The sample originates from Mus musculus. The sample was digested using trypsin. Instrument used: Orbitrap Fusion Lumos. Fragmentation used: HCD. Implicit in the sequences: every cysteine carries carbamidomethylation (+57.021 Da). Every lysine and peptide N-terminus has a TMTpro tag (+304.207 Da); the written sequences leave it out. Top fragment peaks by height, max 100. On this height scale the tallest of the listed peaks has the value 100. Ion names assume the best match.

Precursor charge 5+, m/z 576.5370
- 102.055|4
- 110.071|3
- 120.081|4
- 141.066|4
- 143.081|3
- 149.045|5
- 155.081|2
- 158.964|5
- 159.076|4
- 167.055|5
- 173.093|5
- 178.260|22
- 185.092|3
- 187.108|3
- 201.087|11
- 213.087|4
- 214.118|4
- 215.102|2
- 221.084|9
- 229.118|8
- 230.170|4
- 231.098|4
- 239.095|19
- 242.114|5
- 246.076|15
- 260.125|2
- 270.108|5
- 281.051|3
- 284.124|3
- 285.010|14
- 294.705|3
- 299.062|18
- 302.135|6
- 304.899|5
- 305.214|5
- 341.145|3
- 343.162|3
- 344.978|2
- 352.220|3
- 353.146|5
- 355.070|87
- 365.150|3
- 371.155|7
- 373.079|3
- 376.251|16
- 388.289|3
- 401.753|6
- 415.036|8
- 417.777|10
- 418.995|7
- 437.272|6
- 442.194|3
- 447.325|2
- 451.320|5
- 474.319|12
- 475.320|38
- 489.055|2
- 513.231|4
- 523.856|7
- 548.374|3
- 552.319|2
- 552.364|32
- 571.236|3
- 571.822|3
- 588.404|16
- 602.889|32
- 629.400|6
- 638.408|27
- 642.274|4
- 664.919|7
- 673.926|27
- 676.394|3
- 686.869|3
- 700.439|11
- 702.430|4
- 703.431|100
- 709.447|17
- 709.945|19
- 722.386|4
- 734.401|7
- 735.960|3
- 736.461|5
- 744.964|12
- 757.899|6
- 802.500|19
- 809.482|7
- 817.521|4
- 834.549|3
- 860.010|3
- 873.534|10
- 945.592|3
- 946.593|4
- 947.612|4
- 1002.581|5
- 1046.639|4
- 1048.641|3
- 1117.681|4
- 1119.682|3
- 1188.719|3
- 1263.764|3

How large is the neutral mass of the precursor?
Evaluating 5 × (m/z − 1.00728) gives 2877.649 Da.

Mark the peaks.
102.055 is E immonium | 141.066 is internal-TG-H2O | 143.081 is internal-AA | 155.081 is internal-AT-H2O | 159.076 is internal-TG | 173.093 is internal-AT | 187.108 is internal-DV-CO | 201.087 is internal-AE | 213.087 is internal-ET-H2O | 214.118 is internal-AAA | 215.102 is internal-DV | 229.118 is internal-LD | 231.098 is internal-ET | 242.114 is internal-TGT-H2O | 260.125 is internal-TGT | 284.124 is internal-AET-H2O | 302.135 is internal-AET | 305.214 is cleaved tag | 343.162 is internal-EAAA | 376.251 is b1 | 417.777 is y5^2 | 447.325 is a2 | 451.320 is y1 | 474.319 is y6^2 | 475.320 is b2 | 523.856 is y7^2 | 552.364 is y8^2 | 588.404 is b3 | 602.889 is y9^2 | 629.400 is y10-H2O^2 | 638.408 is y10^2 | 664.919 is y11-H2O^2 | 673.926 is y11^2 | 700.439 is y12-H2O^2 | 703.431 is b4 | 709.447 is y12^2 | 709.945 is y12^2 isotope | 735.960 is y13-H2O^2 | 744.964 is y13^2 | 802.500 is b5 | 809.482 is y14^2 | 817.521 is y5-NH3 | 834.549 is y5 | 860.010 is y15^2 | 873.534 is b6 | 1002.581 is b7

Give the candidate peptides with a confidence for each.
AVLDVAETGTEAAAATGVIGGIRK (confidence 99%)

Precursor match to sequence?
The computed m/z is 576.5357; the error is therefore +2.3 ppm.

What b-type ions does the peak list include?
b1, b2, b3, b4, b5, b6 and b7.

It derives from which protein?
Serine protease inhibitor A3K (Serpina3k, P07759), residues 361 to 384.